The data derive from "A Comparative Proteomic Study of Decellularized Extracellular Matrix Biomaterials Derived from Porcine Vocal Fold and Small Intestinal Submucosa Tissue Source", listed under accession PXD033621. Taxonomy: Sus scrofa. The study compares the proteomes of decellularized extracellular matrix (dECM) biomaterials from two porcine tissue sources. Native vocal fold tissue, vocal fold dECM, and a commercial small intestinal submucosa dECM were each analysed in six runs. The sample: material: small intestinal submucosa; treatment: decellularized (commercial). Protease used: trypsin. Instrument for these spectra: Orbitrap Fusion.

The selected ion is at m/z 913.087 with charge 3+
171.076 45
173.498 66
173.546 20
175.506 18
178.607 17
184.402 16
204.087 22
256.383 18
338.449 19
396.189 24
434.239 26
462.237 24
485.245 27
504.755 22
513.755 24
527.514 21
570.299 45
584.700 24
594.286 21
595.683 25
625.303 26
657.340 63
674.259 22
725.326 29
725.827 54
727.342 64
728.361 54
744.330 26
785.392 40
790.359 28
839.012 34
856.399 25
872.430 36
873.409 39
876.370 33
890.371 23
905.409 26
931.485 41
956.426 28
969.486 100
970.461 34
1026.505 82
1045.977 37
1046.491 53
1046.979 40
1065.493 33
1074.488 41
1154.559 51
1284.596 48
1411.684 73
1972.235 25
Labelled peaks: 570.299 -> y6, 657.340 -> y7 +S, 728.361 -> y8 +A, 785.392 -> y9 +G, 872.430 -> y10 +S, 969.486 -> y11 +P, 485.245 -> y11++, 1026.505 -> y12 +G, 513.755 -> y12++, 1154.559 -> y13 +Q, 727.342 -> y16++ +P(ox)GE, 1045.977 -> y23++, 1074.488 -> y24++ +G, 462.237 -> b5, 1284.596 -> b14, 504.755 -> y12-H2O++, 790.359 -> y18-H2O++, 1065.493 -> y24-H2O++, 434.239 -> a5, 171.076 -> int P(ox)G, 396.189 -> int QGPP(ox)
Likeliest peptide: GFSGLQGPP(ox)GP(ox)P(ox)GSP(ox)GEQGPSGASGP(ox)AGPR, very weak; alternatively GFSGLQGPP(ox)GP(ox)P(ox)GSP(ox)GEQGPSGASGPAGP(ox)R, very weak; alternatively GFSGLQGP(ox)P(ox)GPP(ox)GSP(ox)GEQGPSGASGP(ox)AGPR, very weak; alternatively GFSGLQGP(ox)P(ox)GPP(ox)GSP(ox)GEQGPSGASGPAGP(ox)R, very weak
Positional isomers that this scan does not fully resolve.